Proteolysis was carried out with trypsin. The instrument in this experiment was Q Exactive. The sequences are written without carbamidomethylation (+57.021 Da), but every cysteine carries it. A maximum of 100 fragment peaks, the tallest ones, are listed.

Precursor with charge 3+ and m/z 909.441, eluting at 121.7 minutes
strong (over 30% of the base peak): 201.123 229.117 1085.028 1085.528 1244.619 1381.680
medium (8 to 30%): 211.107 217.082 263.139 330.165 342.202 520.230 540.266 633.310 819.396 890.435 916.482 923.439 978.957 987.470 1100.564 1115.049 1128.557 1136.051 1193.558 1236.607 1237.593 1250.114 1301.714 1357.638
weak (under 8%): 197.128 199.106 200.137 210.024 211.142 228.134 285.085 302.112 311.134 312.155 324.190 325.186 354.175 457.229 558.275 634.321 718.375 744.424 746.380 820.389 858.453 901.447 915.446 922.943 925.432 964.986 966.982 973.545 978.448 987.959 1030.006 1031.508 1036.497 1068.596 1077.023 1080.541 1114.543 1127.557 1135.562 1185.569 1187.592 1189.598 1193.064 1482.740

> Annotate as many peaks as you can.
* 197.13 = int. PV
* 199.11 = int. TP
* 200.14 = int. VQ-CO
* 201.12 = a2
* 211.11 = b2-H2O
* 211.14 = int. PI
* 217.08 = int. DT
* 228.13 = int. VQ
* 229.12 = b2
* 312.16 = int. LDT-H2O
* 324.19 = b3-H2O
* 325.19 = int. PVQ
* 330.17 = int. LDT
* 342.20 = b3
* 457.23 = b4
* 520.23 = y4
* 540.27 = b5-H2O
* 558.28 = b5
* 633.31 = y5
* 819.40 = y6
* 890.44 = y7
* 922.94 = y16++
* 978.45 = y17-NH3++
* 1036.50 = y18++
* 1085.03 = y19++
* 1100.56 = y9
* 1135.56 = y20++
* 1187.59 = y10
* 1193.06 = y21++
* 1244.62 = y11
* 1381.68 = y12

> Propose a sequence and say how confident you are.
EVLDTPVQGCFVHGSPIAWLACNR
Certainty: near certain

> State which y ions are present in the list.
y4, y5, y6, y7, y9, y10, y11, y12, y16, y18, y19, y20 and y21.

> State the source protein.
Renalase (PA4657, Q9HVD5), residues 194 to 217.